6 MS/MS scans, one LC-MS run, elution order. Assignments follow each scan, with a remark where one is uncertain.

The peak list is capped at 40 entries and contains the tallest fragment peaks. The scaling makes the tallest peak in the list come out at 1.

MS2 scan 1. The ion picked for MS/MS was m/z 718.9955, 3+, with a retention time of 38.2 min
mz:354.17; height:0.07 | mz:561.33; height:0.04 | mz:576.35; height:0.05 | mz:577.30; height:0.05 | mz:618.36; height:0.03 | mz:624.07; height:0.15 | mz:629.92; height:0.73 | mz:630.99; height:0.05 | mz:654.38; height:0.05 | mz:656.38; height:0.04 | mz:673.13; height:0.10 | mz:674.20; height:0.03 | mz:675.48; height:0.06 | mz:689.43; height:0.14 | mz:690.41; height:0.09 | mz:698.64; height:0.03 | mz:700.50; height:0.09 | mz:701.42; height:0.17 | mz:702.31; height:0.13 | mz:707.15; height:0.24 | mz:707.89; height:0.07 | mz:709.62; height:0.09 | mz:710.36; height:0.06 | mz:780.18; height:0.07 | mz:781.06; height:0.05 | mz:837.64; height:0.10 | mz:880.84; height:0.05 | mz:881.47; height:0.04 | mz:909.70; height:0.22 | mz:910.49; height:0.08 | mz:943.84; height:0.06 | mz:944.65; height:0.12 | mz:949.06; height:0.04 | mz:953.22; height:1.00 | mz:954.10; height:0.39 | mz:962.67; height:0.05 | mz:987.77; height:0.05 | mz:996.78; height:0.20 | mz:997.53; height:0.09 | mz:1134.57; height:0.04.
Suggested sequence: YSSGSDVN[Deamidated]SHSASSVINSDIK
Match confidence: possible
Also possible: YSSGSDVNSHSASSVIN[Deamidated]SDIK, unlikely
The doubt is over which residue is modified.
Fragment matches for the first candidate:
ion	m/z
y5	576.35
y13^2	673.13
y6	689.43
y15^2	780.18
y16^2	837.64
y17^2	880.84
y18^2	909.70
y19^2	953.22
y9	962.67
y20^2	996.78

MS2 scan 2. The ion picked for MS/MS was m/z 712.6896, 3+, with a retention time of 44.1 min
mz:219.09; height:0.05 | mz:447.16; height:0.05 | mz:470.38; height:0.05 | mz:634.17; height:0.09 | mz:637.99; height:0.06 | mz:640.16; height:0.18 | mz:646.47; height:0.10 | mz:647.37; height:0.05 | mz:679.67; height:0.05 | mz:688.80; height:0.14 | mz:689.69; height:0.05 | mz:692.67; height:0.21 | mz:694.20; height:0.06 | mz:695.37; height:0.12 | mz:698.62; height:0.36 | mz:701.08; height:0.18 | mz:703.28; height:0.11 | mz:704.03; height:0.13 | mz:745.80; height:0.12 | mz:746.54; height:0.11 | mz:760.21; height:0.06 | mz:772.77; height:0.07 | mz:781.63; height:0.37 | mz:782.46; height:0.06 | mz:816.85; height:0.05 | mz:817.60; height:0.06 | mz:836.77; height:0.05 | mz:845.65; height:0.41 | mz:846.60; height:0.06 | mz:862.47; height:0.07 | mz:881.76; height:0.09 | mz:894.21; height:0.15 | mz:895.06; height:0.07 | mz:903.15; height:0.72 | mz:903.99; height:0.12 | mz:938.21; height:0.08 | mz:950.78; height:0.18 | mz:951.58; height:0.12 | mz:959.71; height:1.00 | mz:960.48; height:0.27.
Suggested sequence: AFLDGAAAEDKNATNK[Carbamyl]DLTK
Match confidence: likely
Also possible: AFLDGAAAEDK[Carbamyl]NATNKDLTK, unlikely
The doubt is over which residue is modified.
Fragment matches for the first candidate:
ion	m/z
b2	219.09
b4	447.16
b13^2	637.99
y18^3	640.16
b14^2	688.80
y13^2 or b15^2	745.80
y14^2	781.63
y15^2	816.85
y16^2	845.65
y7	862.47
y17-18^2	894.21
y17^2	903.15
y18^2	959.71

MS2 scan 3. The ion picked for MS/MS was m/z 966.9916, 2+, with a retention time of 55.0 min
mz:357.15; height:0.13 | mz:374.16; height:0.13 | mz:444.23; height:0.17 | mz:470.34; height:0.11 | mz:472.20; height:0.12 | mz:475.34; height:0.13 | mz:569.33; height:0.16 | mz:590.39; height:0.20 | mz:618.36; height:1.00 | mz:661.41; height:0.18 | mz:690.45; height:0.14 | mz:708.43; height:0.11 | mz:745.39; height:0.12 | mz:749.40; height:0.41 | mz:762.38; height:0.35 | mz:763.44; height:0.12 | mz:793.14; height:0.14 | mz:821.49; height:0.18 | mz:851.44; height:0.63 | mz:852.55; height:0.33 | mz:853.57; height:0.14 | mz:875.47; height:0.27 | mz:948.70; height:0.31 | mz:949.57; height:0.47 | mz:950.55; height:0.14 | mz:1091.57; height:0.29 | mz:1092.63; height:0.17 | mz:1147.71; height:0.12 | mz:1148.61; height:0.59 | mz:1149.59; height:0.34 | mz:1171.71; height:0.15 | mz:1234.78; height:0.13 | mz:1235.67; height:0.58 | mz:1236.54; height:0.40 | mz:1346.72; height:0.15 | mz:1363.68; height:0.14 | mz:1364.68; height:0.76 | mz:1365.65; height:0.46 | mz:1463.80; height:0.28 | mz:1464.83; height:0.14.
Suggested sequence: LNELVESGN[Deamidated]TLTADTLNK
Match confidence: probable
Mass error: -0.1 ppm
Fragment matches:
ion	m/z
b3	357.15
y3	374.16
b4	470.34
y4	475.34
b5	569.33
y5	590.39
y12^2	618.36
y6	661.41
y7-17	745.39
y7	762.38
y7 13C	763.44
y8	875.47
y10	1091.57
y10 13C	1092.63
y11	1148.61
y11 13C	1149.59
b11	1171.71
y12	1235.67
y12 13C	1236.54
y13-18	1346.72
y13	1364.68
y13 13C	1365.65
y14	1463.80
y14 13C	1464.83

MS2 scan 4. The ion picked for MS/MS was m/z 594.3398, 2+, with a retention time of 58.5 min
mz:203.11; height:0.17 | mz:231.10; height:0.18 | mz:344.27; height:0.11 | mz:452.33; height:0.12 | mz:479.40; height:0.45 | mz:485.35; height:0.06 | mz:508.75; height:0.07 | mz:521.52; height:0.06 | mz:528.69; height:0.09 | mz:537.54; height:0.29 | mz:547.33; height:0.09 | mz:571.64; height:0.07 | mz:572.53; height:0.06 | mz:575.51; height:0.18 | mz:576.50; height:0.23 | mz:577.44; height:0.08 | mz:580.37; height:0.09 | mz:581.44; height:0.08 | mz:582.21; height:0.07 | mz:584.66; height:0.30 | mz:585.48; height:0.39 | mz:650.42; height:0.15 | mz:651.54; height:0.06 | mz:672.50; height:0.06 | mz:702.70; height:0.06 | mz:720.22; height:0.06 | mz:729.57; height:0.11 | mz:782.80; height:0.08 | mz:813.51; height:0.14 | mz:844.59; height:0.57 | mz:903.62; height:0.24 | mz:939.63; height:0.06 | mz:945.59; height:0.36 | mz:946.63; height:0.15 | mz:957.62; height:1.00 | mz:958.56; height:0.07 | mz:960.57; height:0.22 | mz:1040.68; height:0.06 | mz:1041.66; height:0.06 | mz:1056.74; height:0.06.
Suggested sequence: MVLN[Deamidated]GAEIVLK
Match confidence: confident
Mass error: +1.6 ppm
Fragment matches:
ion	m/z
a2	203.11
b2	231.10
b3	344.27
y9^2	479.40
p-18^2	585.48
y6	672.50
y7	729.57
y8	844.59
y9-18	939.63
y9	957.62
y9 13C	958.56
y10	1056.74

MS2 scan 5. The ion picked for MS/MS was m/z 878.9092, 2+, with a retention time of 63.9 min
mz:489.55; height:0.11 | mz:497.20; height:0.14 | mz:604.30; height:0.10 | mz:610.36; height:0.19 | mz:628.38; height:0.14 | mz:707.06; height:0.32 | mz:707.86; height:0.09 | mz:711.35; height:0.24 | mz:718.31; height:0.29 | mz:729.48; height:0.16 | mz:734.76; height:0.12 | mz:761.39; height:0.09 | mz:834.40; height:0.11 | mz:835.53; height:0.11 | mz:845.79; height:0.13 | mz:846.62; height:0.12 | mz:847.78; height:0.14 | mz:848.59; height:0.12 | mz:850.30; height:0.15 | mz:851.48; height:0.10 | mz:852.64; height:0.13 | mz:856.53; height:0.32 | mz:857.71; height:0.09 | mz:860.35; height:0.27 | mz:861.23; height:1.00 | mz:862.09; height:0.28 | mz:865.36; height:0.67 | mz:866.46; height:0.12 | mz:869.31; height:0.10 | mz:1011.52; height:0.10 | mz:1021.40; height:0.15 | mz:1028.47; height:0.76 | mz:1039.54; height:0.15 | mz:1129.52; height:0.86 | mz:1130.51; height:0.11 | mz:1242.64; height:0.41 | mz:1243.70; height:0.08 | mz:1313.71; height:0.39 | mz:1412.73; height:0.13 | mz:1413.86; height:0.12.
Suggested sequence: N[Deamidated]GTGLALTYFNDNNNK
Match confidence: confident
Mass error: -1.4 ppm
Fragment matches:
ion	m/z
b6-18	497.20
y5	604.30
b7-18	610.36
b7	628.38
b8-18	711.35
y6	718.31
b8	729.48
y7	865.36
y7 13C	866.46
a10 or y8-17	1011.52
y8	1028.47
b10	1039.54
y9	1129.52
y9 13C	1130.51
y10	1242.64
y10 13C	1243.70
y11	1313.71

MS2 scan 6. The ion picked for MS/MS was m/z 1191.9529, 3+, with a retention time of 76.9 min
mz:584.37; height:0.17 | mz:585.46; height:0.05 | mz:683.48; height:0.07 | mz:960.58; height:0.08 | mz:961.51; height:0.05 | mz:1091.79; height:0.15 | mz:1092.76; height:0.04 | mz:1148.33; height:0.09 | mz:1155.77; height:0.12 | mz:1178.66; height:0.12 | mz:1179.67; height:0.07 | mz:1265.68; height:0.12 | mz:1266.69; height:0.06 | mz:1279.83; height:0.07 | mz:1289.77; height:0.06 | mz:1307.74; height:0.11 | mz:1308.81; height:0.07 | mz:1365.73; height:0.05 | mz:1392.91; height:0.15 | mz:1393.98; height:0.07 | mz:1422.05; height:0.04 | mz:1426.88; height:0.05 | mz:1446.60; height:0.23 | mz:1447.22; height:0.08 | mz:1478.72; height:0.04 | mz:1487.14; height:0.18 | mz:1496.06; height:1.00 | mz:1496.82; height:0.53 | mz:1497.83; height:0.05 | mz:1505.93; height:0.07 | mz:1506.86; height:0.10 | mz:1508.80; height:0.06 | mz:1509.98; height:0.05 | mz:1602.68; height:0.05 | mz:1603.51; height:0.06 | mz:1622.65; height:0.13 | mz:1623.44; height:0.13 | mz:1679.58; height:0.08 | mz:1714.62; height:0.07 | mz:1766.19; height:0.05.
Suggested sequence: AVAEPLAAIDKVTIIDSGN[Deamidated]GESGVSSMGGYVPGVLAK
Match confidence: possible
Fragment matches:
ion	m/z
y6	584.37
y6 13C	585.46
y7	683.48
y10	960.58
y10 13C	961.51
y23^2	1091.79
y24^2	1148.33
y12 or b12	1178.66
y13	1265.68
y13 13C	1266.69
b13	1279.83
b27^2	1307.74
b14	1392.91
b14 13C	1393.98
b30^2	1446.60
b31-18^2 or b31-17^2	1487.14
b31^2	1496.06
b15	1505.93
y16	1508.80
y16 13C	1509.98
y33^2	1602.68
b34^2	1622.65
b36^2	1714.62

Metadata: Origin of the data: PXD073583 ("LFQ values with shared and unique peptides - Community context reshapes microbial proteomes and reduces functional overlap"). Synthetic consortia of gut-derived bacteria were grown as single cultures, pairwise cultures and four-member communities in YCFA medium with wheat straw fiber or fructose as the carbon source. Proteomes of cell pellets and supernatants were profiled to test how community partners, versus carbon source, shape each species' protein abundance and functional overlap. Recorded for this sample: medium: YCFA medium. The peptides come from proteins digested with trypsin. The peptide ions were fragmented by CID. MS2 resolution: low (0.5 m/z tolerance).